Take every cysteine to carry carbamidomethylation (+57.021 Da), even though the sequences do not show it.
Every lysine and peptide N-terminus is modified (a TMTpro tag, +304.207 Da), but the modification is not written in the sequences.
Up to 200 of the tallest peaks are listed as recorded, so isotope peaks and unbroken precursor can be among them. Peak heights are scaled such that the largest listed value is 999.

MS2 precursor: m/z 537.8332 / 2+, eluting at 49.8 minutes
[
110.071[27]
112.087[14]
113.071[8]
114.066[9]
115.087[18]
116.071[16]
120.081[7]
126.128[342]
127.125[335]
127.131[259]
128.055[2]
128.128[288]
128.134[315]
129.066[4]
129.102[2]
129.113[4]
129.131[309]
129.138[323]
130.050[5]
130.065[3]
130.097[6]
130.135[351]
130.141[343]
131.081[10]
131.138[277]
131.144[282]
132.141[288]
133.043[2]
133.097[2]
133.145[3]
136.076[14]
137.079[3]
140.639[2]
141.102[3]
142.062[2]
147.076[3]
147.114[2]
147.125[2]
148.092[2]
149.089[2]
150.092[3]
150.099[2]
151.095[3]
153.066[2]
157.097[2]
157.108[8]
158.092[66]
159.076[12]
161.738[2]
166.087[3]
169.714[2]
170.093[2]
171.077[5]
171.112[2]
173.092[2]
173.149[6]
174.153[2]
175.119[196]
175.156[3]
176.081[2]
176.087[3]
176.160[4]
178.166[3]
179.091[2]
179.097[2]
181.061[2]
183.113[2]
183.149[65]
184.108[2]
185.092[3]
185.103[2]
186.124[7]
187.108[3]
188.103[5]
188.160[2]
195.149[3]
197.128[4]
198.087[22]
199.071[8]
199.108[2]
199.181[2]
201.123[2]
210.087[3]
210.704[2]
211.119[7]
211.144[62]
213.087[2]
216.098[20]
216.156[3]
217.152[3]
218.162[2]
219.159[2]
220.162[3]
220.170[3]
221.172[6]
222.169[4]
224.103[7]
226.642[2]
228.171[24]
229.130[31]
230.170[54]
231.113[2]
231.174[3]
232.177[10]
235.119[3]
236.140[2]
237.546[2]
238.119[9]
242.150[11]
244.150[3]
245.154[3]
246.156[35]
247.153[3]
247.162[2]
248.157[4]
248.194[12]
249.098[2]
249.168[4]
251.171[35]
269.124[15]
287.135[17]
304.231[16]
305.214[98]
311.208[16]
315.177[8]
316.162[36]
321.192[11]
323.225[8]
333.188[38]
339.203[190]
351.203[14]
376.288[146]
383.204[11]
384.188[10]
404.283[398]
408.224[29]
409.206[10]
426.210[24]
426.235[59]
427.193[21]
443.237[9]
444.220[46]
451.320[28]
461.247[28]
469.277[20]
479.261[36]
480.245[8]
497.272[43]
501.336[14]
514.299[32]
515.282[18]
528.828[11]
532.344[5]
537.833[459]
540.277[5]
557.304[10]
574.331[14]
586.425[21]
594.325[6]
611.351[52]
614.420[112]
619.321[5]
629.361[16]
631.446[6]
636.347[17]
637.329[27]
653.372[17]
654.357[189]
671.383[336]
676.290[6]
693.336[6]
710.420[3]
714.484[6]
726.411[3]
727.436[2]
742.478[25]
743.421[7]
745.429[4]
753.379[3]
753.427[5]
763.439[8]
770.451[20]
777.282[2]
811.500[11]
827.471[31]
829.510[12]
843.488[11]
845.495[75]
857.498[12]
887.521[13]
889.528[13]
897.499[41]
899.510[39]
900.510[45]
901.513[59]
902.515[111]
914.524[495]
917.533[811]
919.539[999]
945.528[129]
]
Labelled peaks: y1 175.119 | y2 246.156 | y3 333.188 | y4 461.247 | y5 574.331 | y6 671.383 | b1 404.283 | b2 501.336 | b3 614.420 | b4 742.478 | b5 829.510 | y1-H2O 157.108 | y1-NH3 158.092 | y2-NH3 229.130 | y3-H2O 315.177 | y3-NH3 316.162 | y4-H2O 443.237 | y4-NH3 444.220 | y5-NH3 557.304 | y6-H2O 653.372 | y6-NH3 654.357 | b5-H2O 811.500 | a1 376.288 | a3 586.425 | a4 714.484 | precursor-H2O(2+) 528.828 | precursor(2+) 537.833 | int(QSA-H2O) 269.124 | int(QSA) 287.135 | int(PLQ) 339.203 | int(PLQS) 426.235 | int(PLQSA) 497.272 | R-NH3 immonium 112.087 | R immonium 129.113 | whole tag 305.214 | reporter 126.128 | reporter 127.125 | reporter 127.131 | reporter 128.128 | reporter 128.134 | reporter 129.131 | reporter 129.138 | reporter 130.135 | reporter 130.141 | reporter 131.138 | reporter 131.144 | reporter 132.141 | reporter 133.145 | y2 M+1 247.162
Suggested sequence: VPLQSAR
Confidence: 0.99
Modified residues: only the fixed ones
Elemental formula: C41[13C]7H84N12[15N]2O13
Monoisotopic mass: 1073.6518 Da
Intensity explained: 61%
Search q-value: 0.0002
Residues the ladder does not order: none

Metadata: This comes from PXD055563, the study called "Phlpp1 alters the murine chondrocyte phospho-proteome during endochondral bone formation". The origin of the sample is Mus musculus. Proteins were cut into peptides with trypsin. The instrument was Orbitrap Fusion Lumos.